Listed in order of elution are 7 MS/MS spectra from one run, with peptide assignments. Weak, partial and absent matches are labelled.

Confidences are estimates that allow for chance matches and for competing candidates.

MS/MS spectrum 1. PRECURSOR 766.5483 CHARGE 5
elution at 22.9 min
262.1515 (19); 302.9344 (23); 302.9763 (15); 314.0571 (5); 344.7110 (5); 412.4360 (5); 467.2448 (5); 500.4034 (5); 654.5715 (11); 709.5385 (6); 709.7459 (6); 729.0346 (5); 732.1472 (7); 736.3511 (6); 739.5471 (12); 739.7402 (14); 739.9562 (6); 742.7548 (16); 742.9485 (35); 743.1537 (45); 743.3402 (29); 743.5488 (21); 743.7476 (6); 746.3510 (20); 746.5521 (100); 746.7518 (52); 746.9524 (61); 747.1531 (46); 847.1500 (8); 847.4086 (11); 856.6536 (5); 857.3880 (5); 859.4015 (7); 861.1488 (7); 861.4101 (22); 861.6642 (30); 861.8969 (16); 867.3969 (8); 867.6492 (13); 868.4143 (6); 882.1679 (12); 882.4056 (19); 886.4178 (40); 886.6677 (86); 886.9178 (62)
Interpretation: unidentified

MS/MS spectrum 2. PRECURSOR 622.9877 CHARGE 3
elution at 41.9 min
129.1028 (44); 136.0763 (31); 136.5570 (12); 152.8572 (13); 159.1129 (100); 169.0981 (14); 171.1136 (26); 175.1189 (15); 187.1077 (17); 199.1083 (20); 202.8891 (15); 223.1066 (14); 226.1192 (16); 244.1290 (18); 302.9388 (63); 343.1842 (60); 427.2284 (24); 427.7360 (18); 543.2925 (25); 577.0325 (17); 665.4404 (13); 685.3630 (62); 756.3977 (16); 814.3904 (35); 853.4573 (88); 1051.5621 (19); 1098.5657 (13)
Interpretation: unassigned

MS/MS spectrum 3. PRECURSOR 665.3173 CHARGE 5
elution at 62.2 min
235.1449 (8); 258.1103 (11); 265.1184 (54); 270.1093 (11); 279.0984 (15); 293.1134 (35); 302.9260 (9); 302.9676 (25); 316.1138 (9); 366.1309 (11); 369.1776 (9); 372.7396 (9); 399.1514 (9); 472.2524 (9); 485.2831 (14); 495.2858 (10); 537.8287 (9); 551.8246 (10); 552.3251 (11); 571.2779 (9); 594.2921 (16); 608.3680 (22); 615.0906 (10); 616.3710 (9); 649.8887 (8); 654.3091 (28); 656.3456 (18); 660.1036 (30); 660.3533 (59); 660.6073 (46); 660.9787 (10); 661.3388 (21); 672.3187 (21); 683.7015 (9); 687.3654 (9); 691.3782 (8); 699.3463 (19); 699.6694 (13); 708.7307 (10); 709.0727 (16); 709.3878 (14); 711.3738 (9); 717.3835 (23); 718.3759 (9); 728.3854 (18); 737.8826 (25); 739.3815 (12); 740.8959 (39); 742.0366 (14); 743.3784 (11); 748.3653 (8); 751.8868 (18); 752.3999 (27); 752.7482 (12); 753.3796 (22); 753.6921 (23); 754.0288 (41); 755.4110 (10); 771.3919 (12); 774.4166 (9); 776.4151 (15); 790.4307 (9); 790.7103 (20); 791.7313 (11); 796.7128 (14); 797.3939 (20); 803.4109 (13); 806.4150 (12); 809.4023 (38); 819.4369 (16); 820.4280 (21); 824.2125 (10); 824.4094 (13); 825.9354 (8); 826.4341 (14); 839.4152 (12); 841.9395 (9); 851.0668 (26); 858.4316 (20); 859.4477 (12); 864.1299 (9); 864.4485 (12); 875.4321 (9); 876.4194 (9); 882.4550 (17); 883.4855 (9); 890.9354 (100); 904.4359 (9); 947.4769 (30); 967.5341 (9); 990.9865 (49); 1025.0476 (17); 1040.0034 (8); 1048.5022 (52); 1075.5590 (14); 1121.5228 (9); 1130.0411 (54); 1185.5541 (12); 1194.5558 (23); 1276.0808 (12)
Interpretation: unknown

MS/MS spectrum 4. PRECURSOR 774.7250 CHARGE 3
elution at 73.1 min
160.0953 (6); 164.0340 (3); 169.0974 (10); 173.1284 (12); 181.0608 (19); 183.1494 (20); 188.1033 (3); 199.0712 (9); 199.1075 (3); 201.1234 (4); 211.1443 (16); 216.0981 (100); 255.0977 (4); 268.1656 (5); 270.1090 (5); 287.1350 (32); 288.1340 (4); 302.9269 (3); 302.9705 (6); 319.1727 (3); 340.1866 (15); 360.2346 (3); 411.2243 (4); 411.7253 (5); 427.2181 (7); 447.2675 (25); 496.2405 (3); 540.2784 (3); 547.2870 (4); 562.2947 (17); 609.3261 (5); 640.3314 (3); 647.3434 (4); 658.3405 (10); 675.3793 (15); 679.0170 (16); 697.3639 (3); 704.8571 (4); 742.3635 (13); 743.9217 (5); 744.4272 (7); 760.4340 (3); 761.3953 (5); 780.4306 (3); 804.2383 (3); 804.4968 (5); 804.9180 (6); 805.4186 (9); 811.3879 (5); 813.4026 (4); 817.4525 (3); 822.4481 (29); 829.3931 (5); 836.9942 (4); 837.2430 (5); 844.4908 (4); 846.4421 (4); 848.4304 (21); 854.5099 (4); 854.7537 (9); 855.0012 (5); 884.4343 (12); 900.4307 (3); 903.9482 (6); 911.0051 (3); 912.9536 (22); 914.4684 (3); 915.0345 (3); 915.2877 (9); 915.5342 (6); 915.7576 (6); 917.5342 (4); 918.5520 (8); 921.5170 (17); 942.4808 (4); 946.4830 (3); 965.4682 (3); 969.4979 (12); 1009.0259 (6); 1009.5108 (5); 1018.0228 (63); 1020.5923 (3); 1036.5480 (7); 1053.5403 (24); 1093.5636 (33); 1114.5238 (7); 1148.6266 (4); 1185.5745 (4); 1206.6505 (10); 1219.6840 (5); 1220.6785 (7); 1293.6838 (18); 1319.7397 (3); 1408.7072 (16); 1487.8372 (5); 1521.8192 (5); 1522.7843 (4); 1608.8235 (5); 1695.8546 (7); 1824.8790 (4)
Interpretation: SQAPLESSLDSLGDVFLDSGRK as its M+1 isotope (90%)
Theoretical neutral mass: 2320.1547 Da
Fragment assignments: 360.2346 [y3] | 447.2675 [y4] | 562.2947 [y5] | 675.3793 [y6] | 822.4481 [y7] | 411.7253 [y7^2] | 921.5170 [y8] | 1036.5480 [y9] | 1093.5636 [y10] | 547.2870 [y10^2] | 1206.6505 [y11] | 1293.6838 [y12] | 647.3434 [y12^2] | 1408.7072 [y13] | 704.8571 [y13^2] | 761.3953 [y14^2] | 1608.8235 [y15] | 804.9180 [y15^2] | 1695.8546 [y16] | 848.4304 [y16^2] | 912.9536 [y17^2] | 969.4979 [y18^2] | 1018.0228 [y19^2] | 679.0170 [y19^3] | 1053.5403 [y20^2] | 216.0981 [b2] | 287.1350 [b3] | 805.4186 [y7-NH3] | 903.9482 [y17-H2O^2] | 1009.5108 [y19-NH3^2] | 199.0712 [b2-NH3] | 270.1090 [b3-NH3] | 188.1033 [a2] | 169.0974 [int AP] | 173.1284 [int SL-CO] | 183.1494 [int PL-CO] | 201.1234 [int SL] | 211.1443 [int PL] | 340.1866 [int PLE] | 411.2243 [int APLE] | 427.2181 [int PLES]

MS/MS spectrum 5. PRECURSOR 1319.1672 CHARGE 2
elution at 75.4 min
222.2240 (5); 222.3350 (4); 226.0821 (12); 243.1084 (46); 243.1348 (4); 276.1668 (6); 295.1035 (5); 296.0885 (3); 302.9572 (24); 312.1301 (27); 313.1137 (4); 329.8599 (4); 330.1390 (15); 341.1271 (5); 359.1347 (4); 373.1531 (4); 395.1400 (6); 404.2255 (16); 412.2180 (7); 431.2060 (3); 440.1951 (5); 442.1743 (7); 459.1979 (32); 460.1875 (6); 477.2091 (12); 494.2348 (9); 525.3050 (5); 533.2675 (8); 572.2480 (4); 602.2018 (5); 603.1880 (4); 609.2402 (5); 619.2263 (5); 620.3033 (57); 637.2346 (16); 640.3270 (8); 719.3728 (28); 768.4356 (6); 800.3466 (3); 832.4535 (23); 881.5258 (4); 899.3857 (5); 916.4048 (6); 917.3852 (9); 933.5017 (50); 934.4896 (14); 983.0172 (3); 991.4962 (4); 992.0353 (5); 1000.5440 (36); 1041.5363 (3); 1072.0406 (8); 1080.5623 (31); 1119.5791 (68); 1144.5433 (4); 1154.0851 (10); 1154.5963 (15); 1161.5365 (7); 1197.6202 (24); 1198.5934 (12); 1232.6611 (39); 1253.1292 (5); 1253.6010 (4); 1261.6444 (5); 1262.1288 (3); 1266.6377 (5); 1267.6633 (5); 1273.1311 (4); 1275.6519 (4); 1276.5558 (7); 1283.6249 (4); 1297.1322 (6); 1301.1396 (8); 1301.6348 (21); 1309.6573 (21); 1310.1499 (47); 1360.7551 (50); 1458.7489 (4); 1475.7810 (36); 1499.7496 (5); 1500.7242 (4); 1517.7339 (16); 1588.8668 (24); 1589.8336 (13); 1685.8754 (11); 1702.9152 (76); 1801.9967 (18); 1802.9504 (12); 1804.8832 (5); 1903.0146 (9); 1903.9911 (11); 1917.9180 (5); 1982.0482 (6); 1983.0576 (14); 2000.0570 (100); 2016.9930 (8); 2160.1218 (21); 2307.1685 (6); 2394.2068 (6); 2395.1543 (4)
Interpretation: unassigned

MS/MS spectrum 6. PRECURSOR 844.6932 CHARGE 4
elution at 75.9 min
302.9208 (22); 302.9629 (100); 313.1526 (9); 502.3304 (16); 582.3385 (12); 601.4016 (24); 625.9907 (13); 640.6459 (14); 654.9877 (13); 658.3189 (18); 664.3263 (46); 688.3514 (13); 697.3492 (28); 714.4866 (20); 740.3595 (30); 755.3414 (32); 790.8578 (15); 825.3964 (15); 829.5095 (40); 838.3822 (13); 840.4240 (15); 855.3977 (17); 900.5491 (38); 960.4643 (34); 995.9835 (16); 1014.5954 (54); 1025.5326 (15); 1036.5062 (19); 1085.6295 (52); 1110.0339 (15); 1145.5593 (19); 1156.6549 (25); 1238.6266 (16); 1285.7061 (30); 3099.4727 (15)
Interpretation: not identified

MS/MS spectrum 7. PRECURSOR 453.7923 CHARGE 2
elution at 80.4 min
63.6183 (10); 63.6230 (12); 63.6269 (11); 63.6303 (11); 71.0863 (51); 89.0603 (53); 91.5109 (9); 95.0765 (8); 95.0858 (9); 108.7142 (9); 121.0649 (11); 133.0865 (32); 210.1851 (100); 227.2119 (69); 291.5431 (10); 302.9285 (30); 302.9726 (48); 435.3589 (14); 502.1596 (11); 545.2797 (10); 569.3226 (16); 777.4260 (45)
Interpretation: unidentified

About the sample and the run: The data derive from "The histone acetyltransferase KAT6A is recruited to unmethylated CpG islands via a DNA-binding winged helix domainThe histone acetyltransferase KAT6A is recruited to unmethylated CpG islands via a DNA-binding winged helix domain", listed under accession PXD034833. The sample originates from Homo sapiens. Affinity purification–mass spectrometry to identify interaction partners of the histone acetyltransferase KAT6A. FLAG-HA-tagged wild-type KAT6A, a winged helix WH1 KQ-AA DNA-binding mutant and a FLAG-HA-GFP control were stably expressed in HEK293 cells and immunoprecipitated, in biological triplicates. Sample details: strain: HEK293; material: cells; extract: FLAG immunoprecipitation. Enzyme: trypsin. Fragmentation was carried out by HCD, with Q Exactive HF as the instrument.